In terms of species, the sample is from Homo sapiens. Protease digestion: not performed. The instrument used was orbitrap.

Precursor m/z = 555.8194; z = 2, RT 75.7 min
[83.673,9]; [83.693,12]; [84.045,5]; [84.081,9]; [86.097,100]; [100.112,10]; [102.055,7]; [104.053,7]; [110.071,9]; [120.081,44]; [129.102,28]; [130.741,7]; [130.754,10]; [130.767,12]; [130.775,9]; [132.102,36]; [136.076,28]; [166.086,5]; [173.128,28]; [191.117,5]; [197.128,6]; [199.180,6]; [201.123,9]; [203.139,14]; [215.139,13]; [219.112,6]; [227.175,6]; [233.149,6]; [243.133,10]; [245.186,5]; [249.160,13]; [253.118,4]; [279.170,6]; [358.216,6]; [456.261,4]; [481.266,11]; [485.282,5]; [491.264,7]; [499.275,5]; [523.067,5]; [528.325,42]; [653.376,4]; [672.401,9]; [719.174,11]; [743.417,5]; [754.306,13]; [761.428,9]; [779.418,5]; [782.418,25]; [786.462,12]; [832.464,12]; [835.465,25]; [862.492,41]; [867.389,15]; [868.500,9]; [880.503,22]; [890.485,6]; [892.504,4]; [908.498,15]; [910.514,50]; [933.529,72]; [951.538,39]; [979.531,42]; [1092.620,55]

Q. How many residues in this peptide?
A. It has 9 residues.

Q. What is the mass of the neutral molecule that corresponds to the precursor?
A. 1109.624 Da; that is (m/z − 1.00728) times 2.

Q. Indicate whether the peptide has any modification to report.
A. Negative.

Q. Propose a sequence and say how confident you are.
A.
#1 SLKERFAFL [99%]

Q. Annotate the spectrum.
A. y1 132.102, y2 279.170, y5 653.376, y6 782.418, y7 910.514, b2 201.123, b6 761.428, b7 832.464, b8 979.531, y7-H2O 892.504, b6-H2O 743.417, b8-H2O^2 481.266, a2 173.128, a8 951.538, imm. E-H2O 84.045, imm. K-NH3 84.081, imm. L/I 86.097, imm. E 102.055, imm. F 120.081

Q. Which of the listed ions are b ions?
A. b2, b6, b7 and b8.

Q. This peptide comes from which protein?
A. BTB/POZ domain-containing protein 1 (BTBD1, Q9H0C5), residues 54 to 62.